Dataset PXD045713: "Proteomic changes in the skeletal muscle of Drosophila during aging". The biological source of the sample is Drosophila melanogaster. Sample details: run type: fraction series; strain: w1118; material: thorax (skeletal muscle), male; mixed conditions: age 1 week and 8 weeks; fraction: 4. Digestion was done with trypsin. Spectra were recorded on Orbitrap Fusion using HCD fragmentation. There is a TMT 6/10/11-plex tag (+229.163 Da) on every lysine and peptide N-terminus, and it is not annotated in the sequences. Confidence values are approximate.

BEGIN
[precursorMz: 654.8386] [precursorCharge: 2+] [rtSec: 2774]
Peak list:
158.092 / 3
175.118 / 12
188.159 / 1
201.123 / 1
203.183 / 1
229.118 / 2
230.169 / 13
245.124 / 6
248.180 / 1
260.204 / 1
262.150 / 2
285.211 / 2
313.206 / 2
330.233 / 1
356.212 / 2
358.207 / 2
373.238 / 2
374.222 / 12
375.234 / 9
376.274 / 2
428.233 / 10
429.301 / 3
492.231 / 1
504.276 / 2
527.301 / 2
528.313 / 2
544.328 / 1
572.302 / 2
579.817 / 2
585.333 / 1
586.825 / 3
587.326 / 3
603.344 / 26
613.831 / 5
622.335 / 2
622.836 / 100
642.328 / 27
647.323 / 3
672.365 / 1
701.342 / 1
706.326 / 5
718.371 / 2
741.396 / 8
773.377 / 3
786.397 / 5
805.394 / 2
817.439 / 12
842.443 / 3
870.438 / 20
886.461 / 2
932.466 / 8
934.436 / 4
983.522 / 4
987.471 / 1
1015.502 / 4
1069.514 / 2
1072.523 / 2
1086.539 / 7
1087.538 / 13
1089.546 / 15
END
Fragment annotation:
parent-CH4SO++	622.836
b(4)-CH4SO	642.328
y(5)	603.344
b(6)-CH4SO	870.438
whole tag	230.169
y(1)	175.118
y(7)	817.439
b(2)-CH4SO	428.233
y(3)	375.234
b(5)-CH4SO	741.396
y(8)	932.466
y(2)-NH3	245.124
b(4)	706.326
b(7)-CH4SO	983.522
b(6)	934.436
y(1)-NH3	158.092
y(2)	262.150
y(6)	718.371
b(3)-CH4SO	527.301
y(3)-NH3	358.207
b(5)	805.394
y(4)	504.276
b(2)	492.231
y(5)-H2O	585.333
y(6)-NH3	701.342
Proposed sequence: M[Oxidation]DVDVEISR [secure]
Protein match: Apolipophorins (apolpp, Q9V496)
Organism: Drosophila melanogaster
Residues the ladder does not order: none